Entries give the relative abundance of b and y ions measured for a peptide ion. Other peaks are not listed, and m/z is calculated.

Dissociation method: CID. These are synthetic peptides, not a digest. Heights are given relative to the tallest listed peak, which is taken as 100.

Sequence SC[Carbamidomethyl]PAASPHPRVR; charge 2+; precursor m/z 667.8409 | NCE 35
248.0699	9	b2
274.1874	5	y2
381.2301	9	y6^2
416.1598	9	b4
424.7461	5	y7^2
487.1969	18	b5
527.3412	55	y4
544.3096	100	y10^2
574.2290	14	b6
624.3250	18	y11^2
761.4529	32	y6
808.3406	18	b8
848.4849	18	y7
919.5220	9	y8
1061.4945	9	b10
1087.6119	14	y10
1160.5630	23	b11

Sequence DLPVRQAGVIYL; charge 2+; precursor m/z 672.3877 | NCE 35
295.1652	37	y2
408.2493	19	y3
468.7667	10	b9^2
507.3177	1	y4
525.3087	40	b10^2
558.3322	49	y10^2
564.3392	4	y5
581.3406	2	b5
606.8404	100	b11^2
614.8743	1	y11^2
635.3763	2	y6
709.3992	3	b6
763.4349	1	y7
780.4363	11	b7
837.4577	3	b8
919.5359	4	y8
936.5261	68	b9
1049.6102	84	b10
1115.6571	3	y10

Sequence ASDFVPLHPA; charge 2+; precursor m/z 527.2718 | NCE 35
187.1077	2	y2
274.1034	4	b3
324.1666	6	y3
390.7238	1	y7^2
421.1718	13	b4
434.2216	2	b8^2
437.2507	2	y4
448.2372	4	y8^2
482.7480	3	b9^2
491.7533	19	y9^2
520.2402	34	b5
534.3035	100	y5
617.2930	3	b6
633.3719	19	y6
730.3770	3	b7
780.4403	6	y7
867.4359	3	b8
895.4672	5	y8

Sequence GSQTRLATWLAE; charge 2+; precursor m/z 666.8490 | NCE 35
219.0975	9	y2
332.1816	18	y3
374.1670	2	b4
501.2618	9	b9^2
518.2609	23	y4
530.2681	8	b5
557.8038	46	b10^2
593.3224	100	b11^2
594.8222	2	y10^2
619.3086	26	y5
638.3383	8	y11^2
643.3522	10	b6
690.3457	4	y6
714.3893	37	b7
803.4298	4	y7
815.4370	37	b8
959.5309	1	y8
1001.5163	55	b9
1060.5786	2	y9
1114.6003	40	b10
1185.6375	4	b11

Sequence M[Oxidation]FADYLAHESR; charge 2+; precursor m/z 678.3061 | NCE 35
262.1510	17	y2
295.1111	15	b2
300.1484	2	y5^2
356.6905	5	y6^2
366.1482	11	b3
391.1936	16	y3
438.2221	2	y7^2
481.1751	16	b4
495.7356	2	y8^2
528.2525	44	y4
531.2542	16	y9^2
591.2502	6	b10^2
599.2896	100	y5
604.7884	14	y10^2
644.2385	10	b5
712.3737	35	y6
757.3225	11	b6
828.3597	15	b7
875.4370	47	y7
965.4186	11	b8
990.4639	43	y8
1061.5011	33	y9
1094.4612	21	b9
1181.4932	12	b10
1208.5695	14	y10

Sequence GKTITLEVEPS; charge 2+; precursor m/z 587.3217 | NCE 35
203.1026	47	y2
332.1452	9	y3
400.2554	8	b4
431.2137	4	y4
486.2740	1	b9^2
501.3031	7	b5
534.8004	9	b10^2
558.8110	19	y10^2
560.2562	46	y5
614.3872	34	b6
673.3403	8	y6
743.4298	12	b7
774.3880	9	y7
842.4982	31	b8
887.4720	1	y8
971.5408	100	b9
988.5197	1	y9

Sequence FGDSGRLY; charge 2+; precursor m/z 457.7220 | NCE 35
182.0812	29	y1
205.0972	48	b2
295.1652	7	y2
310.6430	1	b6^2
320.1241	45	b3
355.6770	5	y6^2
367.1850	14	b7^2
407.1561	23	b4
451.2664	5	y3
508.2878	57	y4
595.3198	79	y5
620.2787	12	b6
710.3468	100	y6
733.3628	38	b7
767.3682	57	y7

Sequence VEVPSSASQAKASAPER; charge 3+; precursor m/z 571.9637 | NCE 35
201.1108	7	y3^2
229.1183	26	b2
328.1867	16	b3
601.8098	1	y12^2
645.3259	2	y13^2
693.8522	100	y14^2
743.3864	30	y15^2
807.9077	3	y16^2

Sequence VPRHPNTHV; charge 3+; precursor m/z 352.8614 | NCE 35
118.0863	4	y1
245.6479	7	b4^2
284.1479	100	y5^2
430.7279	4	y7^2
470.2358	46	y4
479.2543	46	y8^2
490.2885	42	b4
567.2885	5	y5

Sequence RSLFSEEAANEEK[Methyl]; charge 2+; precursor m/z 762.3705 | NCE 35
290.1711	31	y2
357.2245	1	b3
419.2137	5	y3
504.2929	6	b4
533.2566	8	y4
591.3250	2	b5
604.2937	8	y5
617.7886	5	b11^2
675.3308	25	y6
720.3675	19	b6
804.3734	15	y7
849.4101	29	b7
920.4472	14	b8
933.4160	3	y8
991.4843	18	b9
1020.4480	8	y9
1105.5272	16	b10
1167.5165	5	y10
1234.5698	100	b11
1280.6005	5	y11
1363.6124	38	b12
1367.6326	10	y12

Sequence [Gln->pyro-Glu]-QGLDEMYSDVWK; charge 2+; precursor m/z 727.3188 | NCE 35
282.1448	3	b3
333.1921	32	y2
397.1718	20	b4
399.1951	1	y6^2
432.2605	8	y3
526.2144	67	b5
529.2366	2	y8^2
547.2875	29	y4
586.7501	4	y9^2
634.3195	94	y5
643.2921	5	y10^2
657.2549	64	b6
671.8029	2	y11^2
797.3828	100	y6
820.3182	48	b7
907.3502	20	b8
928.4233	47	y7
1022.3771	9	b9
1057.4659	9	y8
1121.4456	39	b10
1172.4928	2	y9
1307.5249	30	b11

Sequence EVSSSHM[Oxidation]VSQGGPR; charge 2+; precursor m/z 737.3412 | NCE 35
229.1183	7	b2
329.1932	7	y3
386.2146	27	y4
492.7376	40	y9^2
514.2732	20	y5
536.2537	20	y10^2
544.7375	13	b10^2
579.7697	27	y11^2
601.3052	53	y6
623.2856	100	y12^2
627.2733	27	b6
672.8199	53	y13^2
700.3737	73	y7
774.3087	13	b7
847.4091	53	y8
873.3771	20	b8
960.4091	13	b9
984.4680	40	y9
1071.5000	33	y10
1088.4677	27	b10
1202.5106	13	b12

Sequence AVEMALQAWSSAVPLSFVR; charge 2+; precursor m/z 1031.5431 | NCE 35
421.2558	1	y3
508.2878	3	y4
718.4246	100	y6
814.4128	4	b8
817.4930	12	y7
888.5302	4	y8
975.5622	6	y9
1000.4921	6	b9
1062.5942	7	y10
1087.5240	3	b10
1174.5562	2	b11
1245.5933	6	b12
1248.6736	6	y11
1319.7107	3	y12
1344.6616	63	b13
1447.7692	1	y13
1554.7985	2	b15
1641.8304	1	b16
1887.9673	1	b18

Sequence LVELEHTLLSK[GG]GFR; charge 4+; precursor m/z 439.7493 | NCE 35
175.1190	1	y1
213.1598	16	b2
311.1770	3	y4^2
322.1874	2	y2
342.2024	2	b3
354.6930	7	y5^2
379.2088	15	y3
391.5560	1	y9^3
411.2350	23	y6^2
459.9294	2	b11^3
467.7771	2	y7^2
472.2649	9	y11^3
515.2791	100	y12^3
518.3009	2	y8^2
524.8055	1	b9^2
548.3019	48	y13^3
621.3467	2	y4
651.3517	3	y10^2
708.3787	8	y5
935.5197	1	b8